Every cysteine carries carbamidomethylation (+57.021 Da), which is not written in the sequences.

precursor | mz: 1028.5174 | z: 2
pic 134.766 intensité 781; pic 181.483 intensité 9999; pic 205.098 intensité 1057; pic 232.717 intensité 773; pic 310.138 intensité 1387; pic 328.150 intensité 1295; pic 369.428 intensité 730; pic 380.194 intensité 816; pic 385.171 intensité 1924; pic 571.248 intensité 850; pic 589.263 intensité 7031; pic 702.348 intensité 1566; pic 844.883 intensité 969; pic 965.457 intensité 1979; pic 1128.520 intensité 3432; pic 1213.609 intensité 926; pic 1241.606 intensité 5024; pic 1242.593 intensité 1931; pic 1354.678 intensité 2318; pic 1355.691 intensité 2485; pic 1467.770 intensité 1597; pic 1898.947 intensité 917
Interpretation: EHLIDELDYILLPTEGW 0.90
PTMs: none; Chemical formula: C96H142N20O30; Monoisotopic mass: 2055.0201 Da; Precursor mass error: +0.1 ppm; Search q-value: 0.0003; Protein: Ubiquitin carboxyl-terminal hydrolase 15 (USP15, Q9Y4E8); Protein's organism: Homo sapiens
Peaks accounted for:
589.263 → y5+
1241.606 → b10+
1128.520 → b9+
1355.691 → b11+ 13C
1354.678 → b11+
965.457 → b8+
385.171 → int(PTEG)
1467.770 → b12+
702.348 → y6+
310.138 → int(PTE-H2O)
328.150 → int(PTE)
205.098 → y1+
1213.609 → a10+
571.248 → y5-H2O+
380.194 → b3+

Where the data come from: Species of origin: Homo sapiens. The sample: strain: HEK293T; material: cells; genotype: overexpression of FLAG-tagged LARS; extract: anti-FLAG affinity purification, in-gel digest of LARS band. Cleavage enzyme: trypsin. What were the spectra measured on? Orbitrap Eclipse.